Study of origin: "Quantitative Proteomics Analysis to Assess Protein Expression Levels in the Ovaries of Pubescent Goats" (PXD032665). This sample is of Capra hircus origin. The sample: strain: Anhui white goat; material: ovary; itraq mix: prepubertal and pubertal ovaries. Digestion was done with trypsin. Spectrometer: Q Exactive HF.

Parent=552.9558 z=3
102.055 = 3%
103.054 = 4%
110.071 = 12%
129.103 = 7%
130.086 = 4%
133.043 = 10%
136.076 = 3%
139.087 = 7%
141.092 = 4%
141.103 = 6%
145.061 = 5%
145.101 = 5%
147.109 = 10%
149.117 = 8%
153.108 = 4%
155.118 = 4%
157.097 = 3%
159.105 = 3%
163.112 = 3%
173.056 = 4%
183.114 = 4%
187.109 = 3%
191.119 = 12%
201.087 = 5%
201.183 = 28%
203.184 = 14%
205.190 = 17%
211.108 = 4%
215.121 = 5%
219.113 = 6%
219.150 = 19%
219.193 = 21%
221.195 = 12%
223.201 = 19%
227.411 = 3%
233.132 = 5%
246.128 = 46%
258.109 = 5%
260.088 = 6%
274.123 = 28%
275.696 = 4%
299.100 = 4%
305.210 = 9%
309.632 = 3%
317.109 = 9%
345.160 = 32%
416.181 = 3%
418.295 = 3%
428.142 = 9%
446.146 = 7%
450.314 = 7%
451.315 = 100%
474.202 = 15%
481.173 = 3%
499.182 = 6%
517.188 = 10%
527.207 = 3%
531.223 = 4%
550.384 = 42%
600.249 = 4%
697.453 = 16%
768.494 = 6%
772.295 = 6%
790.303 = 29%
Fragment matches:
102.055,Imm-E
133.043,a1
145.061,internal GS
173.056,internal GD
191.119,internal AF-CO
201.087,internal AE
219.113,internal AF
246.128,a2
258.109,internal AEG
260.088,internal SGD
274.123,b2
275.696,y2²⁺
305.210,cleaved tag
317.109,internal GSGD
345.160,b3
451.315,y1
474.202,b4
531.223,b5
550.384,y2
600.249,b6-H2O
697.453,y3
768.494,y4
772.295,b8-H2O
790.303,b8
Peptide call: C(cam)LAEGSGDVAFVK(itraq8)
Confidence: confident, 99%
Also possible: none
Calculated monoisotopic mass: 1655.8496 Da | Intensity explained: 58% | Backbone bonds with an ion: 9 of 12 | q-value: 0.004